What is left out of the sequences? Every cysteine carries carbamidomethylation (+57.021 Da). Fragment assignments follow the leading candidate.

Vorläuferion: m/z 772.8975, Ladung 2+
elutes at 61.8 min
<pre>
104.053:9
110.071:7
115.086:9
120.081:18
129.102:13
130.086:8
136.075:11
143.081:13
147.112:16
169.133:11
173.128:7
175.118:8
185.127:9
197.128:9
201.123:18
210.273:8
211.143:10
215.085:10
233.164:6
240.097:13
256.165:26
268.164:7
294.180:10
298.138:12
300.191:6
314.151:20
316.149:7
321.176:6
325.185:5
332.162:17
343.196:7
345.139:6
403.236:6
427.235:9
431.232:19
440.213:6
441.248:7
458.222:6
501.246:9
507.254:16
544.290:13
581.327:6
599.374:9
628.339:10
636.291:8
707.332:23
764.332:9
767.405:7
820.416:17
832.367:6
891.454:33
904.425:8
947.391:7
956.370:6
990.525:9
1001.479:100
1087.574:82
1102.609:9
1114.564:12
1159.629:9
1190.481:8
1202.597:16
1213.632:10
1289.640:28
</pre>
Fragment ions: y1 +K (147.112), y3 +SS (321.176), y4 +W (507.254), y5 +E (636.291), y6 +A (707.332), y7 +L (820.416), y8 +A (891.454), y9 +V (990.525), y10 +P (1087.574), y10 2+ (544.290), y11 +D (1202.597), y12 +S (1289.640), b2 +AA (143.081), b3 +I (256.165), b4 +S (343.196), b5 +D (458.222), y1-H2O (129.102), y1-NH3 (130.086), b4-H2O (325.185), b5-H2O (440.213), a2 (115.086), PV-CO internal (169.133), IS-CO internal (173.128), AI internal (185.127), PV internal (197.128), IS internal (201.123), PVA internal (268.164), ISD-H2O internal (298.138), ISD internal (316.149), PVALAE internal (581.327)
Sequence: AAISDPVALAEWSSK
Reliability: highly likely
Modifications: none; Formula: C69H109N17O23; Mass error: -5.0 ppm; From protein: Myosin-10-like (LOC116307794, A0A6P8J216)

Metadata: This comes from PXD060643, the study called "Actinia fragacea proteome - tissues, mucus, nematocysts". The sample was taken from Actinia fragacea. Sample details: material: nematocysts; extract: SDT buffer protein extract, trypsin digest. Digestion enzyme: trypsin. The measurements were made on Q Exactive HF.